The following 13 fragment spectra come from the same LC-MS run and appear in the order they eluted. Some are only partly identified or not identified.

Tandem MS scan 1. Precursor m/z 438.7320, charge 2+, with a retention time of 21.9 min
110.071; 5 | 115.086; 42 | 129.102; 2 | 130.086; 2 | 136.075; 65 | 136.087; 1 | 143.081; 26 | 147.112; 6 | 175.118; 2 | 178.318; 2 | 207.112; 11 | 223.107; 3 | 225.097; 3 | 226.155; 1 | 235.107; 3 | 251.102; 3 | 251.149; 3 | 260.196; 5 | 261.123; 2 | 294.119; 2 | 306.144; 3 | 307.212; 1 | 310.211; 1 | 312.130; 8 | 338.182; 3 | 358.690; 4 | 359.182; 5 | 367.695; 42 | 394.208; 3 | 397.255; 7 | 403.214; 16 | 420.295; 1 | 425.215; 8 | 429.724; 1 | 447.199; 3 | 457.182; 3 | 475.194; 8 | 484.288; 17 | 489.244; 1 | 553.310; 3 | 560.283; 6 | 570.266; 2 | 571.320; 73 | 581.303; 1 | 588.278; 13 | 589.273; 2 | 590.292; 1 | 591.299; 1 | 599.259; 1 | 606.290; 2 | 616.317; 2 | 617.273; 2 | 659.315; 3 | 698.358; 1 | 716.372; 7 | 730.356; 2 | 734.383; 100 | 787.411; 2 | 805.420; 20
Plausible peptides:
1) AAYSSHLK | 99%
Monoisotopic mass: 875.4501 Da
Peak labels: 110.071 is imm. H, 115.086 is a2, 129.102 is y1-H2O, 130.086 is y1-NH3, 136.075 is imm. Y, 143.081 is b2, 147.112 is y1, 207.112 is int AY-CO, 223.107 is int YS-CO, 225.097 is int SH, 235.107 is int AY, 251.102 is int YS, 251.149 is int HL, 260.196 is y2, 294.119 is int SSH-H2O, 306.144 is b3, 312.130 is int SSH, 338.182 is int SHL, 358.690 is y6-H2O++, 359.182 is y6-NH3++, 367.695 is y6++, 394.208 is y7-H2O++, 397.255 is y3, 403.214 is y7++, 425.215 is int SSHL, 429.724 is precursor-H2O++, 475.194 is int YSSH, 484.288 is y4, 553.310 is y5-H2O, 571.320 is y5, 589.273 is a6, 599.259 is b6-H2O, 617.273 is b6, 716.372 is y6-H2O, 730.356 is b7, 734.383 is y6, 787.411 is y7-H2O, 805.420 is y7

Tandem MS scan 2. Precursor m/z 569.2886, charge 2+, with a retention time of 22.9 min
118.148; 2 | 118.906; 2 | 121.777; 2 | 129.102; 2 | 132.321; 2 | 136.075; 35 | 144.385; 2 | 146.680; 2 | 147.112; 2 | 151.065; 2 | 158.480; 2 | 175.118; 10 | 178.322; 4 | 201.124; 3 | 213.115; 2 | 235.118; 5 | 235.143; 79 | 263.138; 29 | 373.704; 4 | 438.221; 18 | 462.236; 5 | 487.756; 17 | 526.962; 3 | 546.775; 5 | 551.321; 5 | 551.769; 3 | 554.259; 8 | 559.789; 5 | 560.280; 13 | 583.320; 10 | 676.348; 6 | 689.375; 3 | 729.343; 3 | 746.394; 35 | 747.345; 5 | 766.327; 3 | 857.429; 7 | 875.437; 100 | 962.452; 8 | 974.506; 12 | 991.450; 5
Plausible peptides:
1) YVEGARPW(+31.99)K | 90%
Monoisotopic mass: 1136.5615 Da
Peak labels: 129.102 is y1-H2O, 136.075 is imm. Y, 147.112 is y1, 235.143 is a2, 263.138 is b2, 373.704 is y6++, 438.221 is y7++, 462.236 is y3, 487.756 is y8++, 560.280 is precursor-H2O++, 676.348 is b6, 689.375 is y5, 746.394 is y6, 857.429 is y7-H2O, 875.437 is y7, 974.506 is y8, 991.450 is b8

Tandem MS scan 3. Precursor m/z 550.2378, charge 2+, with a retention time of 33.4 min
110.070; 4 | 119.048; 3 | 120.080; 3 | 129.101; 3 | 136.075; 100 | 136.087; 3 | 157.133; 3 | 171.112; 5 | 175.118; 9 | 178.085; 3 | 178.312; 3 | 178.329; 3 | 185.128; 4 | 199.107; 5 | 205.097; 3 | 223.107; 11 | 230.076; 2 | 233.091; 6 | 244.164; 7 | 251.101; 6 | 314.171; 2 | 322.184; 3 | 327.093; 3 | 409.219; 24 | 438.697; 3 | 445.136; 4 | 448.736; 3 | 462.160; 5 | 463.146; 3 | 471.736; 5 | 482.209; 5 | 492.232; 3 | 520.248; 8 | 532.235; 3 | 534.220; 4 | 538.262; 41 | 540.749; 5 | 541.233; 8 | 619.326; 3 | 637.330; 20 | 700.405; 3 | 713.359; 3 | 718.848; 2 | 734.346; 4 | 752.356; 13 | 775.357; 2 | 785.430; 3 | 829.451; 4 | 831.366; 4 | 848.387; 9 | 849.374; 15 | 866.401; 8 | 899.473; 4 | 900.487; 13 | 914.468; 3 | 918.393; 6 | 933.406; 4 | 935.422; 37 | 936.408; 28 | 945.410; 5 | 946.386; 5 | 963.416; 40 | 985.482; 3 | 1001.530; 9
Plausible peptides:
1) YSN(-17.03)DVESFR | 75%
Peak labels: 120.080 is imm. F, 136.075 is imm. Y, 175.118 is y1, 223.107 is a2, 233.091 is b2-H2O, 251.101 is b2, 322.184 is y2, 409.219 is y3, 445.136 is b4-H2O, 463.146 is b4, 520.248 is y4-H2O, 538.262 is y4, 541.233 is precursor-H2O++, 619.326 is y5-H2O, 637.330 is y5, 734.346 is y6-H2O, 752.356 is y6, 831.366 is y7-H2O, 849.374 is y7, 918.393 is y8-H2O, 936.408 is y8

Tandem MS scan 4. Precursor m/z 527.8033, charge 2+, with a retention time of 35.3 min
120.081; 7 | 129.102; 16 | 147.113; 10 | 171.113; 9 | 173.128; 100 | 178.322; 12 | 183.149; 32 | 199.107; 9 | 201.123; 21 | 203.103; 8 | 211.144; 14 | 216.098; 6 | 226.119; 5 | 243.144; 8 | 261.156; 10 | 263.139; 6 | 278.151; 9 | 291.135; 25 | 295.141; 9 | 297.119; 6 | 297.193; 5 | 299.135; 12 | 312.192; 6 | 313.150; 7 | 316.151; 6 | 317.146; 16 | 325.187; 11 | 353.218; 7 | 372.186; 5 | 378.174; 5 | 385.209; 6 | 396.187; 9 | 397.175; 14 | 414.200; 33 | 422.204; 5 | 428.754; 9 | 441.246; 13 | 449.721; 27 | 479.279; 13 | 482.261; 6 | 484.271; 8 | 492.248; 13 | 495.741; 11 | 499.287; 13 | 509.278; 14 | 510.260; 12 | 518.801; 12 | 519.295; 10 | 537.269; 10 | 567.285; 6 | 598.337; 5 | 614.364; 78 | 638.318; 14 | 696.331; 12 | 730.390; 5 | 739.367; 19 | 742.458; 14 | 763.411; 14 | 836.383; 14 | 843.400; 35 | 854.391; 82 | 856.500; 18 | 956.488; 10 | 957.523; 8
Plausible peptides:
1) PTNKPTIQR | 95%
Monoisotopic mass: 1053.5931 Da
Peak labels: 171.113 is a2, 199.107 is b2, 295.141 is b3-H2O, 312.192 is int PTI, 313.150 is b3, 428.754 is y7++, 441.246 is b4, 479.279 is y8++, 518.801 is precursor-H2O++, 519.295 is precursor-NH3++, 614.364 is y5, 742.458 is y6, 856.500 is y7

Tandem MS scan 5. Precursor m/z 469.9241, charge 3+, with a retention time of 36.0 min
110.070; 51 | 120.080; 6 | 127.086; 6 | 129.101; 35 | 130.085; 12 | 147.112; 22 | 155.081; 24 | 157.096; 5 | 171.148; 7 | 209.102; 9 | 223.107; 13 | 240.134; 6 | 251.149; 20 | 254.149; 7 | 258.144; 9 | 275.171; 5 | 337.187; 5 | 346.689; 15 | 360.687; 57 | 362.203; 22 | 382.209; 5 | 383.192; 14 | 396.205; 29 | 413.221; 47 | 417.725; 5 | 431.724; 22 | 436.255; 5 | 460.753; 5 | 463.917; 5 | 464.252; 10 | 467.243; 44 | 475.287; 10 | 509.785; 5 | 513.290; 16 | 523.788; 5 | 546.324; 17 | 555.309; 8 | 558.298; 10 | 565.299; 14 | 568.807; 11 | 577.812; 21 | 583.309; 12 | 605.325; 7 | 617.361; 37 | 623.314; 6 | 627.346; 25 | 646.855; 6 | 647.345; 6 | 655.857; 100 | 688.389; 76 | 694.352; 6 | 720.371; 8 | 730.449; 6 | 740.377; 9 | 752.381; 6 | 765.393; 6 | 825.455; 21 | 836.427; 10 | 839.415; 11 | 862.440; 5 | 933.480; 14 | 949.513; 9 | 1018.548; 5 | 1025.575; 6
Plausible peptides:
1) PGVESLHAAAISQK | 99%
Monoisotopic mass: 1406.7518 Da
Peak labels: 110.070 is imm. H, 127.086 is a2, 129.101 is y1-H2O, 130.085 is y1-NH3, 147.112 is y1, 155.081 is b2, 157.096 is int GV, 209.102 is int HA, 251.149 is int LH, 254.149 is b3, 258.144 is y2-NH3, 275.171 is y2, 360.687 is b7++, 362.203 is y3, 383.192 is b4, 396.205 is b8++, 431.724 is b9++, 463.917 is precursor-H2O+++, 464.252 is precursor-NH3+++, 467.243 is b10++, 475.287 is y4, 513.290 is y10++, 523.788 is b11++, 546.324 is y5, 555.309 is a6, 558.298 is b12-H2O++, 565.299 is b6-H2O, 568.807 is y11-H2O++, 577.812 is y11++, 583.309 is b6, 617.361 is y6, 627.346 is y12++, 646.855 is y13-H2O++, 647.345 is y13-NH3++, 655.857 is y13++, 720.371 is b7, 825.455 is y8, 862.440 is b9, 933.480 is b10, 1025.575 is y10

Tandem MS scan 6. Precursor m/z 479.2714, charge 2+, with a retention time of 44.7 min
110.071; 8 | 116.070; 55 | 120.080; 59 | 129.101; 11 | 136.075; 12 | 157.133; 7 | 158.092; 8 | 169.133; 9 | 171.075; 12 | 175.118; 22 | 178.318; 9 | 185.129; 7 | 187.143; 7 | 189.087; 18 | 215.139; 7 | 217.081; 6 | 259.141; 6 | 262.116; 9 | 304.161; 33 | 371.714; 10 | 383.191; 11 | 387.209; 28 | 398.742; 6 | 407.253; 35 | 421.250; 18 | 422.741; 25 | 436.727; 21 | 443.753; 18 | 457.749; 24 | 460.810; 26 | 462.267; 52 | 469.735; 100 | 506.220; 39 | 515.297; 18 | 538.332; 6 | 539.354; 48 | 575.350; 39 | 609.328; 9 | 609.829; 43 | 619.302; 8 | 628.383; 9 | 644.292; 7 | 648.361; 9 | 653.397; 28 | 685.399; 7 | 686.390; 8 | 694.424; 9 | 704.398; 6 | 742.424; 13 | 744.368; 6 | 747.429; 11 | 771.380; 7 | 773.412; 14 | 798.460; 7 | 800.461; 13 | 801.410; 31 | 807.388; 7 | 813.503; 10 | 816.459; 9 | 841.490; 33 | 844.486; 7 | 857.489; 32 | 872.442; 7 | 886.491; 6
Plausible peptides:
1) ALS(-18.01)EISSLR | 75%
2) ALSE(-18.01)ISSLR | 15%
Same sequence; the site is what is uncertain.
Peak labels for the first candidate: 157.133 is a2, 158.092 is y1-NH3, 175.118 is y1, 185.129 is b2, 383.191 is b4, 387.209 is y7++, 443.753 is y8++, 462.267 is y4, 575.350 is y5, 686.390 is y6-H2O, 704.398 is y6, 773.412 is y7, 886.491 is y8

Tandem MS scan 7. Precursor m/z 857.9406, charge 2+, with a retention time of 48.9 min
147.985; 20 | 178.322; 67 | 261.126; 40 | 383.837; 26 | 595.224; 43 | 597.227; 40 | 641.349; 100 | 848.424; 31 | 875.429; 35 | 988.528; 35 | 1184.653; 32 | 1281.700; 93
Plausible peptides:
1) ASSSTPPVIGSAPQYPR | 90%
Monoisotopic mass: 1713.8686 Da
Peak labels: 261.126 is int YP, 641.349 is y12++, 875.429 is y8, 988.528 is y9, 1184.653 is y11, 1281.700 is y12

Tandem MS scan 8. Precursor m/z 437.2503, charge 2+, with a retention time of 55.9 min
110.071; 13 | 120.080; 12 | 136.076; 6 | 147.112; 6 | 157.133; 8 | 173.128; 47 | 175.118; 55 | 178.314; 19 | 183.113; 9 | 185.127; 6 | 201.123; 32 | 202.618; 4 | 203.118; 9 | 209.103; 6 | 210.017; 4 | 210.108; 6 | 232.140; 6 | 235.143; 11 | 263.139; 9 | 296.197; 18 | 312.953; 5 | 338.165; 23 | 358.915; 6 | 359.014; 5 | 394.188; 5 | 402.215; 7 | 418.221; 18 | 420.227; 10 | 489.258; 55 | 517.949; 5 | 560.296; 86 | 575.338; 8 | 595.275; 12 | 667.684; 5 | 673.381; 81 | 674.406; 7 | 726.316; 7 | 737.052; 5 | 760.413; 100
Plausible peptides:
1) ISLAAWGR | 99%
Monoisotopic mass: 872.4868 Da
Peak labels: 157.133 is int LA-CO, 173.128 is a2, 175.118 is y1, 183.113 is b2-H2O, 185.127 is int LA, 201.123 is b2, 232.140 is y2, 296.197 is b3-H2O, 418.221 is y3, 489.258 is y4, 560.296 is y5, 673.381 is y6, 760.413 is y7

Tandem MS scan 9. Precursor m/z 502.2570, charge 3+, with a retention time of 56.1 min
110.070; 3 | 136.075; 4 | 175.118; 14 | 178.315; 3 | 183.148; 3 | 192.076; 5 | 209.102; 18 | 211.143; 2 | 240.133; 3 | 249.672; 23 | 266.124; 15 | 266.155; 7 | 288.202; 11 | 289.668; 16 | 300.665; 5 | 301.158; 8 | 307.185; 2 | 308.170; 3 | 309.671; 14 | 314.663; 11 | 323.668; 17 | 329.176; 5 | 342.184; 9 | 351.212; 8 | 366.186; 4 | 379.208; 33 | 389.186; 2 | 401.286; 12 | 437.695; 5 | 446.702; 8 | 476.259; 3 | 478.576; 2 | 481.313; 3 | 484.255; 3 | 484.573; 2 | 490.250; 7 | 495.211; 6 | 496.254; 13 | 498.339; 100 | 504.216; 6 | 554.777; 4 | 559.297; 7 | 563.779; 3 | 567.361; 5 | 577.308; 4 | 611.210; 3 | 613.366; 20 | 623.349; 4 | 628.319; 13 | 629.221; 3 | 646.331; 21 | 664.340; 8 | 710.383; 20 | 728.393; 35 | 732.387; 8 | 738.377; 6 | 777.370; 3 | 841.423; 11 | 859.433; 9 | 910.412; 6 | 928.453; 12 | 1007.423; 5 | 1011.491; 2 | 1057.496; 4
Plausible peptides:
1) AHGLPTS(-18.01)MDDPLIR | 80%
2) AHGLPTSMD(-18.01)DPLIR | 5%
Same sequence; the site is what is uncertain.
Peak labels for the first candidate: 110.070 is imm. H, 175.118 is y1, 183.148 is int LP-CO, 209.102 is b2, 211.143 is int LP, 249.672 is y4++, 266.124 is b3, 288.202 is y2, 307.185 is y5++, 308.170 is int HGL, 314.663 is b7-H2O++, 323.668 is b7++, 351.212 is a4, 379.208 is b4, 389.186 is b8++, 401.286 is y3, 437.695 is b9-H2O++, 446.702 is b9++, 476.259 is b5, 478.576 is y13+++, 481.313 is y4-NH3, 495.211 is b10-H2O++, 496.254 is precursor-H2O+++, 498.339 is y4, 504.216 is b10++, 554.777 is y10-H2O++, 559.297 is b6-H2O, 563.779 is y10++, 577.308 is b6, 613.366 is y5, 628.319 is b7-H2O, 629.221 is int PTS(-18.01)MDD, 646.331 is b7, 710.383 is y6-H2O, 728.393 is y6, 777.370 is b8, 841.423 is y7-H2O, 859.433 is y7, 928.453 is y8, 1007.423 is b10, 1011.491 is y9-H2O

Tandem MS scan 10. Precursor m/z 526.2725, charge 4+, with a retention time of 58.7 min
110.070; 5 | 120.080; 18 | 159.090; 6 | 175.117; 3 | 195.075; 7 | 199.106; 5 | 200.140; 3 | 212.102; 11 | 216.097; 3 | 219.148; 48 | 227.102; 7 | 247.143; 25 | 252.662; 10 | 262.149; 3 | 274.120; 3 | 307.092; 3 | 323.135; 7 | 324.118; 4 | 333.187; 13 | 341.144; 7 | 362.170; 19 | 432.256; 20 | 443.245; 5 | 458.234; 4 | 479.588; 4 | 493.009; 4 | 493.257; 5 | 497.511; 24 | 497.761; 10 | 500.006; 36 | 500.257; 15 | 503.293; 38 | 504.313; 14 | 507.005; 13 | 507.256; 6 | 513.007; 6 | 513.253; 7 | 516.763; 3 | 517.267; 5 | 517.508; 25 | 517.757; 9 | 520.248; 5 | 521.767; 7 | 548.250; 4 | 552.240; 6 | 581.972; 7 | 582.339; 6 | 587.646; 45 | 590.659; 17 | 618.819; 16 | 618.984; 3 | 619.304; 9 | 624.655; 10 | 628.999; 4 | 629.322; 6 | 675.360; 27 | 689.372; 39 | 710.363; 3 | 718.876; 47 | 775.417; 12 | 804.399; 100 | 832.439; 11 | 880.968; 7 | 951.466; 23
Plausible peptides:
1) NPEPNLSLC(+125.05)RPNHPFLK as its M+1 isotope | 99%
Monoisotopic mass: 2100.0575 Da
Peak labels: 110.070 is imm. H, 120.080 is imm. F, 195.075 is b2-NH3, 212.102 is b2, 252.662 is y4++, 323.135 is b3-H2O, 324.118 is b3-NH3, 341.144 is b3, 479.588 is y11+++, 497.511 is y16++++, 497.761 is y16++++ M+1, 504.313 is y4, 521.767 is precursor-NH3++++, 552.240 is b5, 587.646 is y14+++, 618.819 is y9++, 675.360 is y10++, 710.363 is y11-NH3++, 718.876 is y11++, 775.417 is y12++, 832.439 is y13++, 880.968 is y14++

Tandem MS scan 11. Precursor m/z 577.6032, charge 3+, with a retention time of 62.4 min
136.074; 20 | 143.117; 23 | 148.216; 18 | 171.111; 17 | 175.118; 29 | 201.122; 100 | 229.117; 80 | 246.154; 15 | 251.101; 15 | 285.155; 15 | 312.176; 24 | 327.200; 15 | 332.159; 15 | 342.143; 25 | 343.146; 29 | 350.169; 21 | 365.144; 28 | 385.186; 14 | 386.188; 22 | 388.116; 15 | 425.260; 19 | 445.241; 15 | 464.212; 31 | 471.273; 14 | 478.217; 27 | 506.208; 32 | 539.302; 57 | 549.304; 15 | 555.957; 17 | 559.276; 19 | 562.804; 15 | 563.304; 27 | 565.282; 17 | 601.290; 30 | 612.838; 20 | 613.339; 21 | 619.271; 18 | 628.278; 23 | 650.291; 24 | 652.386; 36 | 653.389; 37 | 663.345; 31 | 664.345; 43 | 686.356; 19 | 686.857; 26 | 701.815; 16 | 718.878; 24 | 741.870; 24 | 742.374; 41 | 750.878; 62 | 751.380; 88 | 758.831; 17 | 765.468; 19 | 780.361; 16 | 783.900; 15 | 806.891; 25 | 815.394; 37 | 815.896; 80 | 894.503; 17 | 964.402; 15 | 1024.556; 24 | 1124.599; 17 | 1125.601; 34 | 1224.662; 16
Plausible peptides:
1) VANFPYATIEPEEAR with an aluminium ion in place of three protons (+23.958 Da); the site is not settled | 40%
Peak labels: 136.074 is imm. Y, 143.117 is a2, 171.111 is b2, 175.118 is y1, 246.154 is y2, 285.155 is b3, 601.290 is y5, 650.291 is y11++

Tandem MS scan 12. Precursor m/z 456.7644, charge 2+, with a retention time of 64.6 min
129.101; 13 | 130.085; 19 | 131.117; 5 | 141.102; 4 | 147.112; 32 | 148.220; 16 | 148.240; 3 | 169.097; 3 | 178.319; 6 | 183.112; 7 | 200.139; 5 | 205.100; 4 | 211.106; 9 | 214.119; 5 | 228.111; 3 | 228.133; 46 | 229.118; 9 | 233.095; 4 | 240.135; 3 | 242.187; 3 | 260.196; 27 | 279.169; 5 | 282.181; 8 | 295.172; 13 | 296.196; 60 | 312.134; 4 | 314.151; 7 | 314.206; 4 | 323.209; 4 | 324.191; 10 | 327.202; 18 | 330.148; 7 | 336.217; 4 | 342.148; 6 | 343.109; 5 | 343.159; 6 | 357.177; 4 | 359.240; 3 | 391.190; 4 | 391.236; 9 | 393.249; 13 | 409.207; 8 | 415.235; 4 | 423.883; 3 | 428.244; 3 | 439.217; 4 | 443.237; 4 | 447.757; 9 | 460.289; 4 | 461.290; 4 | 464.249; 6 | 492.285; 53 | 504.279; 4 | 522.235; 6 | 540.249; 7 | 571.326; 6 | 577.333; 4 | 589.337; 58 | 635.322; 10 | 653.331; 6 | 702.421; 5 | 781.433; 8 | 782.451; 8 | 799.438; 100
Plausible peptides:
1) LN(-17.03)LPTMLK | 70%
Peak labels: 129.101 is y1-H2O, 130.085 is y1-NH3, 147.112 is y1, 183.112 is a2, 205.100 is int TM-CO, 211.106 is b2, 233.095 is int TM, 242.187 is y2-H2O, 260.196 is y2, 295.172 is y5++, 296.196 is a3, 324.191 is b3, 330.148 is int PTM, 391.236 is y3, 409.207 is int N(-17.03)LPT, 447.757 is precursor-H2O++, 492.285 is y4, 504.279 is b5-H2O, 571.326 is y5-H2O, 589.337 is y5, 635.322 is b6-H2O, 653.331 is b6, 702.421 is y6, 781.433 is y7-H2O, 799.438 is y7

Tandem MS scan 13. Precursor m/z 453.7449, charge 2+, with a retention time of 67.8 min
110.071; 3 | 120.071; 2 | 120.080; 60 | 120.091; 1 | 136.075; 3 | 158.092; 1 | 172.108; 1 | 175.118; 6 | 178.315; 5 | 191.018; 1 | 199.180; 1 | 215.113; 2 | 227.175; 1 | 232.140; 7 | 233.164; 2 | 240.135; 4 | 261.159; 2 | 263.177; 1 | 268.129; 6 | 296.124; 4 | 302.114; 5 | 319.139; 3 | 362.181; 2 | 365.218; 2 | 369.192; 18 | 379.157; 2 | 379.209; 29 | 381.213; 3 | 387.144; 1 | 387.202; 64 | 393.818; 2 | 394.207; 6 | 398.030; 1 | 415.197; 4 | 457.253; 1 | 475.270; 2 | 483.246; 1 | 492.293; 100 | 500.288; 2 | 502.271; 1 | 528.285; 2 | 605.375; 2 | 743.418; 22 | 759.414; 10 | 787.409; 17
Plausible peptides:
1) FD(-18.01)GILFGR | 85%
Monoisotopic mass: 905.4759 Da
Peak labels: 120.080 is imm. F, 158.092 is y1-NH3, 175.118 is y1, 199.180 is int IL-CO, 215.113 is y2-NH3, 227.175 is int IL, 232.140 is y2, 233.164 is int LF-CO, 261.159 is int LF, 268.129 is int D(-18.01)GI, 302.114 is b3, 362.181 is y3-NH3, 379.209 is y3, 381.213 is int D(-18.01)GIL, 387.202 is a4, 415.197 is b4, 475.270 is y4-NH3, 492.293 is y4, 500.288 is a5, 528.285 is b5, 605.375 is y5, 759.414 is y7

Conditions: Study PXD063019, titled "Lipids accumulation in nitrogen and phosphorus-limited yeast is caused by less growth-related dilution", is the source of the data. The study's record names Yarrowia lipolytica and Rhodotorula toruloides. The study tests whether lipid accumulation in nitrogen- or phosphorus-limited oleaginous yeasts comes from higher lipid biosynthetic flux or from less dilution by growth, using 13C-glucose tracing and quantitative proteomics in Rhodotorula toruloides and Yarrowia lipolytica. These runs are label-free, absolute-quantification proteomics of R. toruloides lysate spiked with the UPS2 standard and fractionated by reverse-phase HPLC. Experimental condition: strain: IFO0880; material: cells; method: label-free data-dependent acquisition, Orbitrap Fusion Lumos. For digestion, trypsin was used. The fragments were produced by HCD.